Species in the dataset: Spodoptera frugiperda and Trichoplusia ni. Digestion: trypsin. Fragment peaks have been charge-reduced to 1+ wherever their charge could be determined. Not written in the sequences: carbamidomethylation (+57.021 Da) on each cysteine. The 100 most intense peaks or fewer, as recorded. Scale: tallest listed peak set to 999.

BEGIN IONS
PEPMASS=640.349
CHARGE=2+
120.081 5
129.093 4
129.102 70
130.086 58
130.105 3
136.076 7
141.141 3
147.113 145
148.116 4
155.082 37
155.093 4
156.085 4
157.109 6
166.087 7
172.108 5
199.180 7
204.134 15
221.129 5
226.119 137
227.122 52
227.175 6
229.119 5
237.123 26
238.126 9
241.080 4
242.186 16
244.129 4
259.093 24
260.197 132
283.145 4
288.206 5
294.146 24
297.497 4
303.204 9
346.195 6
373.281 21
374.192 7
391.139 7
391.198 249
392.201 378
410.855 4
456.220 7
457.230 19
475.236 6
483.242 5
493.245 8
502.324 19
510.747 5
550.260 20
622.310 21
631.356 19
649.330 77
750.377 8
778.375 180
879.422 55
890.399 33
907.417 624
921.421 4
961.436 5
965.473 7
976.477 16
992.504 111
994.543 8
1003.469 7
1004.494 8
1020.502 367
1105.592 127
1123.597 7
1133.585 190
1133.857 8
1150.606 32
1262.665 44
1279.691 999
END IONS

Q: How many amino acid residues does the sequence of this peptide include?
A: A total of 10 residues.

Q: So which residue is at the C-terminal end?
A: Lysine (K)

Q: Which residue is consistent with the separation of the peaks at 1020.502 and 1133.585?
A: It works out to 113.083, which fits leucine or isoleucine (L/I) (residue mass 113.084).

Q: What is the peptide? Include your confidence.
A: REYTVEEILK, 0.99

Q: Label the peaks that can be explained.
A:
- 129.102: y(1)-18
- 130.086: y(1)-17
- 130.105: y(1)-18 iso1
- 136.076: imm. Y
- 147.113: y(1)
- 148.116: y(1) iso1
- 199.180: int. IL-28
- 227.175: int. IL
- 229.119: int. VE
- 241.080: int. EE-18
- 242.186: y(2)-18
- 259.093: int. EE
- 260.197: y(2)
- 373.281: y(3)
- 502.324: y(4)
- 550.260: b(4)
- 649.330: b(5)
- 750.377: a(6)
- 778.375: b(6)
- 879.422: a(7)
- 907.417: b(7)
- 992.504: a(8)
- 994.543: y(8)
- 1003.469: b(8)-17
- 1020.502: b(8)
- 1105.592: a(9)
- 1123.597: y(9)
- 1133.585: b(9)
- 1279.691: precursor